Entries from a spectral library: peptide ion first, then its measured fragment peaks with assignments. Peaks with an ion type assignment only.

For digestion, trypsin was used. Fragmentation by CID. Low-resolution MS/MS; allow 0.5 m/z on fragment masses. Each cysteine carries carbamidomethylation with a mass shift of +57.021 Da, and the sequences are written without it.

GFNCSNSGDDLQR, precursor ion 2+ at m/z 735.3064
- 479.2/23 = b_4+
- 531.2/28 = y_4+
- 549.1/20 = b_5-NH3+
- 576.3/20 = y_10++
- 633.5/100 = y_11++
- 646.3/30 = y_5+
- 663.3/23 = b_6-NH3+
- 703.4/56 = y_6+
- 704.4/16 = y_6+ isotope
- 750.2/18 = b_7-NH3+
- 790.4/58 = y_7+
- 904.3/28 = y_8+
- 973.4/15 = y_9-H2O+
- 991.5/57 = y_9+
- 992.5/19 = y_9+ isotope
- 1054.3/15 = b_10+
- 1151.5/45 = y_10+
- 1167.4/15 = b_11+
Match probability: 0.99

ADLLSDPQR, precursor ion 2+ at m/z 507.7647
- 300.1/21 = b_3+
- 385.2/9 = a_4+
- 395.2/8 = b_4-H2O+
- 400.2/31 = y_3+
- 401.1/9 = y_3+ isotope
- 413.3/29 = b_4+
- 472.5/45 = y_8++
- 498.5/85 = parent-H2O++
- 515.2/12 = y_4+
- 602.3/100 = y_5+
- 603.3/23 = y_5+ isotope
- 615.2/15 = b_6+
- 715.3/27 = y_6+
- 716.3/12 = y_6+ isotope
- 828.4/8 = y_7+
- 840.4/7 = b_8+
Match probability: 0.99